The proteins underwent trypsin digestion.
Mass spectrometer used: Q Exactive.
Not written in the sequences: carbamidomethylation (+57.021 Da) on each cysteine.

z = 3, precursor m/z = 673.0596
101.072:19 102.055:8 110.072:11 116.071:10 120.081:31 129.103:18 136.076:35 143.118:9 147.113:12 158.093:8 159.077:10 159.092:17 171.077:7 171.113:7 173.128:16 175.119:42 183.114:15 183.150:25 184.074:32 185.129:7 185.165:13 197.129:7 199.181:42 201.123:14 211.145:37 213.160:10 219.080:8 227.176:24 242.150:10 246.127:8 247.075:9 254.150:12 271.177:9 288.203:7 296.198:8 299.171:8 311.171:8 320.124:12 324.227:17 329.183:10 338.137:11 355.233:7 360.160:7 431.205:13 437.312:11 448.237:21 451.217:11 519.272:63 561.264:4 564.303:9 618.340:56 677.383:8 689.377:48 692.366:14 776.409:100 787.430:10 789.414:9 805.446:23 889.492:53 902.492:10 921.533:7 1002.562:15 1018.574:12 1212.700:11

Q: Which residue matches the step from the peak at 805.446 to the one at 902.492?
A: Gap of 97.046 observed, consistent with residue mass 97.053 for proline (P).

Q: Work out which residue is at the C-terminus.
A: It is arginine (R).

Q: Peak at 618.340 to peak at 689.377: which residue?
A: The peaks are 71.037 apart, matching alanine (A) with residue mass 71.037.

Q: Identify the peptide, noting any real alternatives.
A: LLQSSYLPLILSAVACIR - very likely, 90%

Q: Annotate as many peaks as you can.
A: 101.072 [immonium Q]; 136.076 [immonium Y]; 143.118 [AV-CO internal]; 158.093 [y1-NH3]; 159.077 [SA internal]; 171.113 [AV internal]; 173.128 [LS-CO internal]; 175.119 [y1]; 183.114 [LS-H2O internal]; 183.150 [LP-CO internal]; 199.181 [a2]; 201.123 [LS internal]; 211.145 [LP internal]; 227.176 [b2]; 242.150 [LQ internal]; 271.177 [y2-NH3]; 288.203 [y2]; 311.171 [LQS-H2O internal]; 320.124 [SSY-H2O internal]; 324.227 [LPL internal]; 329.183 [LQS internal]; 338.137 [SSY internal]; 355.233 [b3]; 431.205 [y3-NH3]; 437.312 [LPLI internal]; 448.237 [y3]; 451.217 [SSYL internal]; 519.272 [y4]; 618.340 [y5]; 689.377 [y6]; 692.366 [b6]; 776.409 [y7]; 787.430 [b7-H2O]; 805.446 [b7]; 889.492 [y8]; 902.492 [b8]